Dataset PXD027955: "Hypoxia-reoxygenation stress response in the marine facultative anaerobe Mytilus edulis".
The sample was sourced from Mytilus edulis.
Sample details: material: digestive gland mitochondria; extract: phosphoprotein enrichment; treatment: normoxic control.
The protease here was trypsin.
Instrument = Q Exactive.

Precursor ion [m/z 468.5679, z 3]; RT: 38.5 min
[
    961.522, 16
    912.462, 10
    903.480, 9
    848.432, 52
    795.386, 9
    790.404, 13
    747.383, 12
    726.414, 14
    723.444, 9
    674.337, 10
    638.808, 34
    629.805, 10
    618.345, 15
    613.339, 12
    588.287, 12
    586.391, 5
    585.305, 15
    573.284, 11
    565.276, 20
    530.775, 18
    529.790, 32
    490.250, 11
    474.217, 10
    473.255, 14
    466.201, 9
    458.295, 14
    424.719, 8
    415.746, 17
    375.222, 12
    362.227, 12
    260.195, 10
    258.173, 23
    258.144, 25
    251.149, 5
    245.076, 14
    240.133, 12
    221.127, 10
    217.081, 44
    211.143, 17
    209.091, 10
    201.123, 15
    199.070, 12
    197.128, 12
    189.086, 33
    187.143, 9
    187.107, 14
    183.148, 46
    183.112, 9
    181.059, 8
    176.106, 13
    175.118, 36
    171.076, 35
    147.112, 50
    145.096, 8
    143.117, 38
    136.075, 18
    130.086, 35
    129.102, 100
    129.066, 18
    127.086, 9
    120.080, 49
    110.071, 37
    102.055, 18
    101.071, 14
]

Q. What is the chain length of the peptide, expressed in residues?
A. Its length is 12 residues.

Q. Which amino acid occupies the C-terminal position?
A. It is lysine (K).

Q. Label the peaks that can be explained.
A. 147.112: y1 | 375.222: y3 | 490.250: y4 | 618.345: y5 | 747.383: y6 | 848.432: y7 | 424.719: y7++ | 961.522: y8 | 529.790: y9++ | 217.081: b2 | 129.102: y1-H2O | 130.086: y1-NH3 | 258.144: y2-H2O | 585.305: y10-H2O++ | 199.070: b2-H2O | 189.086: a2 | 474.217: TEKD internal | 102.055: immonium E

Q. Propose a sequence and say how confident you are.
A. {"TDEPITEKDVEK": "very strong, 99%"}